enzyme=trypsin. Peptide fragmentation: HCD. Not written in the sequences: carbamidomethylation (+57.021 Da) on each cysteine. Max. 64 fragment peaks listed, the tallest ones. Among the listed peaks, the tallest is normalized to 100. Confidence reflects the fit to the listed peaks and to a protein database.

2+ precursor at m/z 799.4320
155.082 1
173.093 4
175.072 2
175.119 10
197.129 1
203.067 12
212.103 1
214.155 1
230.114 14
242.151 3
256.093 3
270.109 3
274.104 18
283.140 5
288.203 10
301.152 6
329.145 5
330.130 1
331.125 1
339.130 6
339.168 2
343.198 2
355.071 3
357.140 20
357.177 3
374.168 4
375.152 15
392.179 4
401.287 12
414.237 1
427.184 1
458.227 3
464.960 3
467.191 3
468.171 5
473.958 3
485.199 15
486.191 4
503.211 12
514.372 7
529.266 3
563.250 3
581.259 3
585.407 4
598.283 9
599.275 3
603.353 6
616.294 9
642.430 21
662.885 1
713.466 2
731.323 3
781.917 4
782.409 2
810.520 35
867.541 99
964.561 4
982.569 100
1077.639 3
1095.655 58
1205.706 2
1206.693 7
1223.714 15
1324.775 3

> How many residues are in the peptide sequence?
It has 16 residues.

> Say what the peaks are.
y1 (175.119), y2 (288.203), y3 (401.287), y4 (514.372), y5 (585.407), y6 (642.430), y7 (713.466), y8 (810.520), y9 (867.541), y10 (982.569), y11 (1095.655), y12 (1223.714), y13^2+ (662.885), b2 (203.067), b3 (274.104), b4 (375.152), b5 (503.211), b6 (616.294), b7 (731.323), y10-18 (964.561), y11-18 (1077.639), y12-18 (1205.706), y12-17 (1206.693), y12-18^2+ (603.353), b3-18 (256.093), b4-18 (357.140), b5-18 (485.199), b6-18 (598.283), a2 (175.072), internal GP (155.082), internal AT (173.093), internal TQ-18 (212.103), internal QL-28 (214.155), internal TQ (230.114), internal QL (242.151), internal DGP (270.109), internal GPAG (283.140), internal ATQ (301.152), internal TQL (343.198), internal QLD (357.177), internal ATQL (414.237), internal TQLD (458.227)

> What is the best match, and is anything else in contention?
SN(+0.98)ATQLDGPAGALLLR 99%

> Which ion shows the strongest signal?
You are looking at y10 at m/z 982.569, which corresponds to the last 10 residues (DGPAGALLLR), charge 1+.

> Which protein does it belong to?
Vasopressin-neurophysin 2-copeptin (AVP, P01185), residues 130 to 145.